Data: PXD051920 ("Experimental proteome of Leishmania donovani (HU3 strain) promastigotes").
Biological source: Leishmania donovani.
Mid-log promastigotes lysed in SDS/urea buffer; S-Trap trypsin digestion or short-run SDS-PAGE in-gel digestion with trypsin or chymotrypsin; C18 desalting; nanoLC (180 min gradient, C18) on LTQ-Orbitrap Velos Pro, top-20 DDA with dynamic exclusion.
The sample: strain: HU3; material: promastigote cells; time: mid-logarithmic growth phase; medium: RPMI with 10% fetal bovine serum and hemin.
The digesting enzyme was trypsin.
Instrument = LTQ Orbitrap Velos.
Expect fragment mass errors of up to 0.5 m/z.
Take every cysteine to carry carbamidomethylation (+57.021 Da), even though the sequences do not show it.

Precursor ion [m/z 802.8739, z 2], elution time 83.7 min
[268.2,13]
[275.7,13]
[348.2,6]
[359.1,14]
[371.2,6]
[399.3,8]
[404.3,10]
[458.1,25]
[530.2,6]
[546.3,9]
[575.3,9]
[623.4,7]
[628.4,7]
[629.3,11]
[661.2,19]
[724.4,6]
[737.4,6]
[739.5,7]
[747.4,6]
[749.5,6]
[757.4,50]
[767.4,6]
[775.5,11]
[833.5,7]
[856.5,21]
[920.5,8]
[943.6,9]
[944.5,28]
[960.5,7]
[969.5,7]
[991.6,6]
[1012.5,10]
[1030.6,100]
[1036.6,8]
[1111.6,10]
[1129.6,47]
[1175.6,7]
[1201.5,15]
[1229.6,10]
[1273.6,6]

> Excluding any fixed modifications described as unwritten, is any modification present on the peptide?
None to report.

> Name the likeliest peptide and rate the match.
DCTVVSSVESHASAR 0.99

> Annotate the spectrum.
* 359.1 = b3-H2O
* 404.3 = y4
* 458.1 = b4-H2O
* 575.3 = b5
* 628.4 = y6
* 739.5 = y7-H2O
* 749.5 = b7
* 757.4 = y7
* 856.5 = y8
* 943.6 = y9
* 1012.5 = y10-H2O
* 1030.6 = y10
* 1111.6 = y11-H2O
* 1129.6 = y11
* 1201.5 = b11

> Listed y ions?
y4, y6, y7, y8, y9, y10 and y11.

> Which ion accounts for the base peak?
m/z 1030.6 is y10: the last 10 residues (SSVESHASAR), charge 1+.